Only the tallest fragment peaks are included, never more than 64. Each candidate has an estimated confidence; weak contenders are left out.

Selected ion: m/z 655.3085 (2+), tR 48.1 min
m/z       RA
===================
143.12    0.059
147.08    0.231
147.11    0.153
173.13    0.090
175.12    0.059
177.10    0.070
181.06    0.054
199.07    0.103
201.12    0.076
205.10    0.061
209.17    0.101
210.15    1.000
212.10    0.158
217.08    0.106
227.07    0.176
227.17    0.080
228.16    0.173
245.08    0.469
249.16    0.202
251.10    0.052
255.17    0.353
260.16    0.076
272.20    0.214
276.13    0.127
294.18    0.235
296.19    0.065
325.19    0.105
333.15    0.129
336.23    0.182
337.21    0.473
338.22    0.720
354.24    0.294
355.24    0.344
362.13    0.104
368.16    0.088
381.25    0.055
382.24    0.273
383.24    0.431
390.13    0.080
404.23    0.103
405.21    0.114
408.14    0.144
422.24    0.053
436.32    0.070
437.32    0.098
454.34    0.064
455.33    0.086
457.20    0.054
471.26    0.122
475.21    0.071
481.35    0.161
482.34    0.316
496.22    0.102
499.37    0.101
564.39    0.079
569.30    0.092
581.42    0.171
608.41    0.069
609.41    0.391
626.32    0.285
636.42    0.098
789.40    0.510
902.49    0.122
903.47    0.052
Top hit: EDYIYGFQFK
Confidence: almost certain
Also possible: n/a
Mods: none
Calculated mass: 1308.6027 Da
Precursor mass error: -0.2 ppm
Protein: Ecto-ADP-ribosyltransferase 3 (ART3, Q13508)
Species: Homo sapiens
Precursor neutral mass: 1308.602 Da
Assignments:
789.40 → y6
245.08 → b2
626.32 → y5
294.18 → y2
227.07 → b2-H2O
147.11 → y1
408.14 → b3
902.49 → y7
405.21 → y3-NH3
217.08 → a2
404.23 → y3-H2O
496.22 → internal YGFQ
368.16 → internal YGF
390.13 → b3-H2O
422.24 → y3

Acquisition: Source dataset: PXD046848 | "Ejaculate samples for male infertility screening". Sample source (organism): Homo sapiens. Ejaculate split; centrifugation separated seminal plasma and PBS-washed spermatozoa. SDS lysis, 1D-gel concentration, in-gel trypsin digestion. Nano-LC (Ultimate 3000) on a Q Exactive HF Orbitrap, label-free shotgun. Conditions of this sample: material: spermatozoa; clinical group: healthy normozoospermic fertile. Digestion enzyme: trypsin. The instrument used was Q Exactive HF.